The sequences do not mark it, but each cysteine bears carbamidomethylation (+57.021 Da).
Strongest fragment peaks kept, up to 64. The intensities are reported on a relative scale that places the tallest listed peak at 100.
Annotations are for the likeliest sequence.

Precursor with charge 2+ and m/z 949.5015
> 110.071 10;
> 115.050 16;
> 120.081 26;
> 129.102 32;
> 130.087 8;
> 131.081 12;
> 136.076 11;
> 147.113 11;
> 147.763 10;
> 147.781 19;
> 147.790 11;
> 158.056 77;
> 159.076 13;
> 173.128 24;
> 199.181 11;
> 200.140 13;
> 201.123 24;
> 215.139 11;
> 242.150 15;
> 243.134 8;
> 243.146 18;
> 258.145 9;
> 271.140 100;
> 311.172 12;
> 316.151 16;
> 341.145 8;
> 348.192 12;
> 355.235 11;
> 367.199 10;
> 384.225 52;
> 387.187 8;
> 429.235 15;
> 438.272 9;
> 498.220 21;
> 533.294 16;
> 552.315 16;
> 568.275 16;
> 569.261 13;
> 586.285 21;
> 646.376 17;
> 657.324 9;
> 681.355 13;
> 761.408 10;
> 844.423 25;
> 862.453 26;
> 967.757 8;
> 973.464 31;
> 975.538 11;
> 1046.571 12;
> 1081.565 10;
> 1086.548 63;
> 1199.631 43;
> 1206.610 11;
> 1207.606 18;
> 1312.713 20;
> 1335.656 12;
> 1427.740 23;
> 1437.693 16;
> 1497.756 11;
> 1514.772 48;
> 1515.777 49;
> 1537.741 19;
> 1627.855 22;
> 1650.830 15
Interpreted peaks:
147.113	y1 +K
438.272	y3 +YK
552.315	y4 +N
681.355	y5 +E
844.423	y6 +Y
973.464	y7 +E
1086.548	y8 +I
1199.631	y9 +I
1312.713	y10 +L
1427.740	y11 +D
1514.772	y12 +S
1627.855	y13 +L
129.102	y1-H2O
130.087	y1-NH3
1497.756	y12-NH3
862.453	y14-NH3 2+
243.134	a2
316.151	LSD internal
429.235	ILSD internal
136.076	Y immonium
1515.777	y12 M+1
Peptide: [+42.0106]-N[+0.9840]ILSDLIIEYENYKK, 90%
Molecular formula: C87H136N18O29 | Mass error: +8.6 ppm | Explained intensity: 39% | Order taken from the database: N1-I2, Y13-K14

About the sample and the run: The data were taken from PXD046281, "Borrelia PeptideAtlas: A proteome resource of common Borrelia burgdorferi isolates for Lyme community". Origin (species): Borreliella burgdorferi. Sample conditions: run type: fraction series; strain: B31-5A4; extract: total proteome, high pH reversed-phase fractionation; fraction: fraction 6.